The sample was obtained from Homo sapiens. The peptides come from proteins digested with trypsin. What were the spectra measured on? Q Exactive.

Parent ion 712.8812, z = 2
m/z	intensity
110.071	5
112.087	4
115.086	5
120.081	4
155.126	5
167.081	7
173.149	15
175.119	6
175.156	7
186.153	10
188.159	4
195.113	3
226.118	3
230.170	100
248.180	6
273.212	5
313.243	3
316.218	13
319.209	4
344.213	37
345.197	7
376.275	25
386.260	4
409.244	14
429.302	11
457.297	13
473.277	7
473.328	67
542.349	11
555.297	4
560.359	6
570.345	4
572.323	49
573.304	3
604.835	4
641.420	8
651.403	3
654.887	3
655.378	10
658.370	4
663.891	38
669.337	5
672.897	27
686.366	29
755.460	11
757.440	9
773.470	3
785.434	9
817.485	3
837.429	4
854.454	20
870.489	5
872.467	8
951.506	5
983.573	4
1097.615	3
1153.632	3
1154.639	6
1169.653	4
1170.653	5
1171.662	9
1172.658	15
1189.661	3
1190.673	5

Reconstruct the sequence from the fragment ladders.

From precursor m/z 712.8812 and charge 2+, the neutral mass comes to 1423.748 Da.

We read the b series from the N-terminus, starting from a proton (1.007):
b1 344.213: +343.206 = N with the terminal +229.16
b2 457.297: +113.084 = L/I
b3 572.323: +115.026 = D
b4 686.366: +114.043 = N
b5 785.434: +99.068 = V
Subtract the last b ion from the whole peptide (MH+, less water): 621.31 = a stretch that the mass alone does not identify

Together the steps give [TMT6plex]-NLDNV(621.31 Da), with each open stretch written as its mass. Leu and Ile weigh the same, so both are written L.

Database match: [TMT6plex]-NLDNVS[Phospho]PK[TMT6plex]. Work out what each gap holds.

621.31: S[Phospho]PK[TMT6plex], 621.309 by calculation
The whole peptide comes to 1423.748 Da, against 1423.748 measured.

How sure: 0.99
Peaks accounted for: 230.17 cleaved tag, 473.33 y2, 572.32 b3, 663.89 p-H3PO4 2+, 344.21 b1, 686.37 b4, 376.28 y1, 854.45 b6-H3PO4, 457.30 b2, 316.22 a1, 542.35 y3-H3PO4, 755.46 y5-H3PO4, 429.30 a2, 785.43 b5, 757.44 a5, 641.42 y4-H3PO4, 870.49 y6-H3PO4, 951.51 b7-H3PO4, 669.34 b4-NH3, 555.30 b3-NH3, 983.57 y7-H3PO4, 658.37 a4